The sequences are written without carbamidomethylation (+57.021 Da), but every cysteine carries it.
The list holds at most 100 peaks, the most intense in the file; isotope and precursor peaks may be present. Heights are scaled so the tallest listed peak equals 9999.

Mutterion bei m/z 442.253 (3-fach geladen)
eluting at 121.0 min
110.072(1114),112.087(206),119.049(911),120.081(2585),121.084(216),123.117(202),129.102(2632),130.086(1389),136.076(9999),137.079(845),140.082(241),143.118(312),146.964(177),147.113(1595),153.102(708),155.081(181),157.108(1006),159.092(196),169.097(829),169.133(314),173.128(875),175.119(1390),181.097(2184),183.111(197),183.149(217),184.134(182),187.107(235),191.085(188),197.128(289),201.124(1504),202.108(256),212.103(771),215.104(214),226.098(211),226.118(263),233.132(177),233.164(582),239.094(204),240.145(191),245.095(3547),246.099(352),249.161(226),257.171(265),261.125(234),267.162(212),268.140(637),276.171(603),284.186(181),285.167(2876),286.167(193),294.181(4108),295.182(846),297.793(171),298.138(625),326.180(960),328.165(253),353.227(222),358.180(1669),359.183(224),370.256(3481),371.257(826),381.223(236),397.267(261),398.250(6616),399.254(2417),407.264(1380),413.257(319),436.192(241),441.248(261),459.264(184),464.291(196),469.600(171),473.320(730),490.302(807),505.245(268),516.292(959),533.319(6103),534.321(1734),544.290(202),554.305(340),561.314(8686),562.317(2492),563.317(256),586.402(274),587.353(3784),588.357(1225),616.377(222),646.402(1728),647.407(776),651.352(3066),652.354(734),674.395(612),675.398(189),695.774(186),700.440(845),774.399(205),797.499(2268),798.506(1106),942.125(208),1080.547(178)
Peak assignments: Imm-R-17 112.087, Imm-F 120.081, Imm-F M+1 121.084, y1-18 129.102, y1-17 130.086, Imm-Y 136.076, Imm-Y M+1 137.079, y1 147.113, int. M(ox)L-28 233.132, int. PM(ox) 245.095, int. PM(ox) M+1 246.099, a2 257.171, int. M(ox)L 261.125, b2-17 268.140, y2-18 276.171, b2 285.167, b2 M+1 286.167, y2 294.181, y2 M+1 295.182, y5^2 326.180, int. LPM(ox) 358.180, int. LPM(ox) M+1 359.183, a3 370.256, a3 M+1 371.257, b3-17 381.223, b3 398.250, b3 M+1 399.254, y3 407.264, y4-64 490.302, int. PM(ox)LF 505.245, b8^2 516.292, a4 533.319, a4 M+1 534.321, b4-17 544.290, y4 554.305, b4 561.314, b4 M+1 562.317, b4 M+2 563.317, y5-64 587.353, y5-64 M+1 588.357, a5 646.402, a5 M+1 647.407, y5 651.352, y5 M+1 652.354, b5 674.395, b5 M+1 675.398, y6-64 700.440
Putative IDs:
1. RQLYLPM(ox)LFK	99%
Theoretical neutral mass: 1323.7373 Da
Share of listed intensity explained: 77%
Bond coverage: 8 of 9
Neutral mass: 1323.737 Da

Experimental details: Taxon: Homo sapiens. Sample details: material: primary fibroblasts; treatment: untreated control; extract: cytoplasmic fraction; method: LC-MS/MS data-dependent, Q Exactive, label-free. The protease used was trypsin. Acquired with HCD fragmentation.